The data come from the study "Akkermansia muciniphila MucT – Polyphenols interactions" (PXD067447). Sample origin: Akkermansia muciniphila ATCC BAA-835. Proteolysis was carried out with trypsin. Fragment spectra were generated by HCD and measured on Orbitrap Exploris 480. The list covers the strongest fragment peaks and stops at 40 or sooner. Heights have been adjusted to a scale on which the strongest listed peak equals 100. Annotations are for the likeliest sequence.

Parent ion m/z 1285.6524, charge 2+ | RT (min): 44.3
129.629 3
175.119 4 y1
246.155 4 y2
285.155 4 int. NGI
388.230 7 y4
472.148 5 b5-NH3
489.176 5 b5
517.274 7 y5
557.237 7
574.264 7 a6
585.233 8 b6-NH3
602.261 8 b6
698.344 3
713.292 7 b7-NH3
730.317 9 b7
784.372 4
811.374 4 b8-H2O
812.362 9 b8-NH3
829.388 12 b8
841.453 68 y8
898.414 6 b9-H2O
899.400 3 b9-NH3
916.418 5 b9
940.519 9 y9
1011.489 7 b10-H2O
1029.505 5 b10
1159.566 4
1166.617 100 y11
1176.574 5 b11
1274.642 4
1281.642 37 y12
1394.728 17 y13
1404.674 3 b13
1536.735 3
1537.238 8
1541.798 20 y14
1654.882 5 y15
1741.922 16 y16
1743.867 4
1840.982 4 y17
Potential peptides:
- MADNGIQVSLFIDPEVPQVEAAAR (confidence 0.99)
Chemical formula: C112H180N30O37S
Share of listed intensity explained: 91%
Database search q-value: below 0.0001
Source protein: Pyridoxine 5'-phosphate synthase (pdxJ, B2URE7)
Location: 127-150
Residues the ladder does not order: M1-G5, P14-E15, P17-V19